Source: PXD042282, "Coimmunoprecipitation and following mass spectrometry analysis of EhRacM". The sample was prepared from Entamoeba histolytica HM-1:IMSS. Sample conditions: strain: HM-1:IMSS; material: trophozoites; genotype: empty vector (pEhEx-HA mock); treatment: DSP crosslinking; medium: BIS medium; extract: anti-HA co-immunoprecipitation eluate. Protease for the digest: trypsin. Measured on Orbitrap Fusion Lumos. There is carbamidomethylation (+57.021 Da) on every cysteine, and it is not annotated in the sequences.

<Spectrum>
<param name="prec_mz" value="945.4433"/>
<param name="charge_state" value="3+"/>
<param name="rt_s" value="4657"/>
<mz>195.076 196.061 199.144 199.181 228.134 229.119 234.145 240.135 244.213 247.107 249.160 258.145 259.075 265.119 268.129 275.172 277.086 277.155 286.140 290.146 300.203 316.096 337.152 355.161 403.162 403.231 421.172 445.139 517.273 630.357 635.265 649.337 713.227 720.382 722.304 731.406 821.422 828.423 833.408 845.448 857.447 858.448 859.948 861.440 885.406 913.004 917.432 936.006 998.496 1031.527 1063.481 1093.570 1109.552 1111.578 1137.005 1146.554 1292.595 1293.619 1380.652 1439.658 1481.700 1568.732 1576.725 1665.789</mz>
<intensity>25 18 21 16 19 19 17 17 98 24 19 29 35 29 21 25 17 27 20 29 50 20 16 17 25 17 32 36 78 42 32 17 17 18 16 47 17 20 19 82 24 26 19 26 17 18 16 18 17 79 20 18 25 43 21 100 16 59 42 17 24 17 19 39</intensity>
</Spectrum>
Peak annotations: int. PST-H2O (268.129), int. PST (286.140), y2 (290.146), y3 (403.231), y4 (517.273), y5 (630.357), int. PSTSFD (635.265), y6 (731.406), y7-NH3 (828.423), y7 (845.448), y8 (1031.527), y9 (1146.554), y10 (1293.619), y11 (1380.652), y12 (1481.700), y13 (1568.732), y14 (1665.789)
Peptide call: TTLNSSTETFSPSTSFDWNTINIDR (confidence 0.99)
Modifications: none
Calculated mass: 2833.3042 Da
Share of listed intensity explained: 40%
Cleavages seen: 13 of 24
Source protein: WD-repeat protein (EHI_198950, C4LWU1)
Residues: 112-136
Precursor neutral mass: 2833.308 Da